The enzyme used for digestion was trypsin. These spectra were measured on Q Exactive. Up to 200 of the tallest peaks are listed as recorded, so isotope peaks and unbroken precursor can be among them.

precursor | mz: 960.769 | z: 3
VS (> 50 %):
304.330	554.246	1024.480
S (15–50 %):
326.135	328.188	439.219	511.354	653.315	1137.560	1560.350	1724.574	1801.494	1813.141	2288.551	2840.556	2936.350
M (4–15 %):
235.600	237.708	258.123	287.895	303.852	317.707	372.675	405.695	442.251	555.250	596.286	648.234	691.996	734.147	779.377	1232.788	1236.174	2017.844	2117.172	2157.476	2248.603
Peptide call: (-17.03)-QDVLDVAWNPFDDNMIASSSEDTTVK
Probability correct: 90%
Also possible: none
Modifications: cyclisation to pyroglutamate on the N-terminus | Theoretical neutral mass: 2879.2807 Da | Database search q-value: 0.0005 | Measured neutral mass: 2879.285 Da | Order not fixed by the main ion series: Q1-V3, A7-N9, P10-M15, I16-S19, S20-K26
Ion assignments: [(779.377, "y7"), (1137.560, "y11"), (326.135, "b3"), (439.219, "b4"), (554.246, "b5"), (653.315, "b6"), (1024.480, "b9"), (328.188, "DVL internal"), (555.250, "b5 13C")]